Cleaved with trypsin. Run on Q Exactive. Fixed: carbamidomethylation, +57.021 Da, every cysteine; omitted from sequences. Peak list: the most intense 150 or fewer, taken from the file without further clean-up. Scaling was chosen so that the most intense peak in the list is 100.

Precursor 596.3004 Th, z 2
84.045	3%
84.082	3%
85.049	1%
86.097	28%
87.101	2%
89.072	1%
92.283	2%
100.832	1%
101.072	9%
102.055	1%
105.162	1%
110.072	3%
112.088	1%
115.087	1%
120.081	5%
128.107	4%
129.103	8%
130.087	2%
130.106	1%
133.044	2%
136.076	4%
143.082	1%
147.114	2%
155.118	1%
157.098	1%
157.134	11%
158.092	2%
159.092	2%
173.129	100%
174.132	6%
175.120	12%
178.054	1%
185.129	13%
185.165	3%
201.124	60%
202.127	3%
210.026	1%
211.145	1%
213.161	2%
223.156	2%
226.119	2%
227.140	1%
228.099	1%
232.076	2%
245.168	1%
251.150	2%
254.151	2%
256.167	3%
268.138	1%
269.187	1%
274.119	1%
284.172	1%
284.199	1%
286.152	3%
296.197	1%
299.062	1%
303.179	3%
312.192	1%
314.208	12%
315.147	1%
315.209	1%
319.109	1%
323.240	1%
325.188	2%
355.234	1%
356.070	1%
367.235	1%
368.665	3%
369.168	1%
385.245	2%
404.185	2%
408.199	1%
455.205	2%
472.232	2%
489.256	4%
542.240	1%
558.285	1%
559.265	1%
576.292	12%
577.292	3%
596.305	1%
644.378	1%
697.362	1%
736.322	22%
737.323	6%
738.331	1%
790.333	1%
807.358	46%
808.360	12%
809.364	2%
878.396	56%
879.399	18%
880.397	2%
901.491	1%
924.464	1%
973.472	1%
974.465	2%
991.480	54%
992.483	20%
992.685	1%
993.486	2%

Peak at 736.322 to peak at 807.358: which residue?
The peaks are 71.036 apart, matching alanine (A) with residue mass 71.037.

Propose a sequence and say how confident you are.
1. TVLAACSWQR (prob. 99%)

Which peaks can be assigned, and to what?
173.129 -> a2 | 201.124 -> b2 | 878.396 -> y7 | 991.480 -> y8 | 807.358 -> y6 | 86.097 -> imm(L/I) | 736.322 -> y5 | 992.483 -> y8 iso1 | 879.399 -> y7 iso1 | 185.129 -> internal-LA | 576.292 -> y4 | 175.120 -> y1 | 314.208 -> b3 | 808.360 -> y6 iso1 | 157.134 -> internal-LA-28 | 101.072 -> imm(Q) | 737.323 -> y5 iso1 | 174.132 -> a2 iso1 | 489.256 -> y3 | 185.165 -> internal-VL-28 | 286.152 -> y2-17 | 202.127 -> b2 iso1 | 368.665 -> y5^2 | 577.292 -> y4 iso1 | 303.179 -> y2 | 84.045 -> imm(Q-17) | 256.167 -> internal-LAA | 993.486 -> y8 iso2 | 159.092 -> imm(W) | 385.245 -> b4 | 880.397 -> y7 iso2 | 404.185 -> y6^2 | 87.101 -> imm(L/I) iso1 | 158.092 -> y1-17 | 133.044 -> imm(C(cam)) | 213.161 -> internal-VL | 472.232 -> y3-17 | 809.364 -> y6 iso2 | 232.076 -> internal-AC | 143.082 -> internal-AA | 790.333 -> y6-17 | 274.119 -> internal-SW | 559.265 -> y4-17 | 315.209 -> b3 iso1 | 973.472 -> y8-18 | 296.197 -> b3-18 | 369.168 -> y5^2 iso1 | 596.305 -> parent^2 | 319.109 -> internal-ACS | 115.087 -> internal-AA-28 | 112.088 -> imm(R-17) | 738.331 -> y5 iso2 | 355.234 -> internal-VLAA | 558.285 -> y4-18 | 315.147 -> internal-WQ | 284.199 -> internal-VLA | 367.235 -> b4-18 | 85.049 -> imm(Q-17) iso1